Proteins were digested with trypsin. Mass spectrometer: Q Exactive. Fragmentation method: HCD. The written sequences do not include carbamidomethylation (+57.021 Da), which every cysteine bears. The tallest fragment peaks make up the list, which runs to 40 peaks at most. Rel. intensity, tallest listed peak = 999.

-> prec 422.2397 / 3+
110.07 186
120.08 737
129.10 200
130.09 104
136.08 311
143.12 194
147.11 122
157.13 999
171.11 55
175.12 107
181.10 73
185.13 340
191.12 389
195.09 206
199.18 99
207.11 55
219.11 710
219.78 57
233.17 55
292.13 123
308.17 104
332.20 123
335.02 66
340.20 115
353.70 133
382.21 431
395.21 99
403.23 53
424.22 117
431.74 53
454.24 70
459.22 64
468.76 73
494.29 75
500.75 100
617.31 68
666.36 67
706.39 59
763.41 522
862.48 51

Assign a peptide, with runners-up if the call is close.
{"ALFAVPK(+114.04)NYK": "99%"}

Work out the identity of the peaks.
120.08 → immonium F
129.10 → y1-H2O
130.09 → y1-NH3
136.08 → immonium Y
143.12 → int AV-CO
147.11 → y1
157.13 → a2
171.11 → int AV
185.13 → b2
191.12 → int FA-CO
219.11 → int FA
332.20 → b3
340.20 → int PK(+114.04)
382.21 → y5(2+)
403.23 → b4
424.22 → y3
431.74 → y6(2+)
454.24 → int PK(+114.04)N
617.31 → int PK(+114.04)NY
666.36 → y4
763.41 → y5
862.48 → y6

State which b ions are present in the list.
b2, b3 and b4.

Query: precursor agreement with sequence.
Theoretical m/z 422.2398; mass error -0.2 ppm.